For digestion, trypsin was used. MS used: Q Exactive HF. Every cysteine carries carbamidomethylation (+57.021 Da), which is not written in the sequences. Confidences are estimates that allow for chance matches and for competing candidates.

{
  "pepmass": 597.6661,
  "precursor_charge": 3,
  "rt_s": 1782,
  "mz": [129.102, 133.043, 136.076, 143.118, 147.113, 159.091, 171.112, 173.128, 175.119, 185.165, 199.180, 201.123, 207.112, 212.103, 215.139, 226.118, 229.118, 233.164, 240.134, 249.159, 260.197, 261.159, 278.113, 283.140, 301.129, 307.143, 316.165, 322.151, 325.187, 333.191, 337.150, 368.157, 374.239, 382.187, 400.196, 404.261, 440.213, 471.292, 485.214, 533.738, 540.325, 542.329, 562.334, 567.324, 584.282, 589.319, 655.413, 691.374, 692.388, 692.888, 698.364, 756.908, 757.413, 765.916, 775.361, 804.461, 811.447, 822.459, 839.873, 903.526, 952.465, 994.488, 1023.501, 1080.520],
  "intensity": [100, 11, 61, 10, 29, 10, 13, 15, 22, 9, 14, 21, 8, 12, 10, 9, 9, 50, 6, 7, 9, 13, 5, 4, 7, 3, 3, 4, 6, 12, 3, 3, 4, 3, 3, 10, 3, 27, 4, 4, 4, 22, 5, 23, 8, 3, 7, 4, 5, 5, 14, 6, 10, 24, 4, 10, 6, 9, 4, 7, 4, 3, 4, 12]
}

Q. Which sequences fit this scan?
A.
* FLEQQNKVLETKWK (confidence 99%)

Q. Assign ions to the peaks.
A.
y1-H2O: 129.102
y1: 147.113
imm(W): 159.091
a2: 233.164
b2: 261.159
y2-NH3: 316.165
y2: 333.191
y4: 562.334
y5: 691.374
y11-H2O++: 692.388
y11-NH3++: 692.888
y12-H2O++: 756.908
y12-H2O++ isotope: 757.413
y12++: 765.916
y6: 804.461
y13++: 822.459
y7: 903.526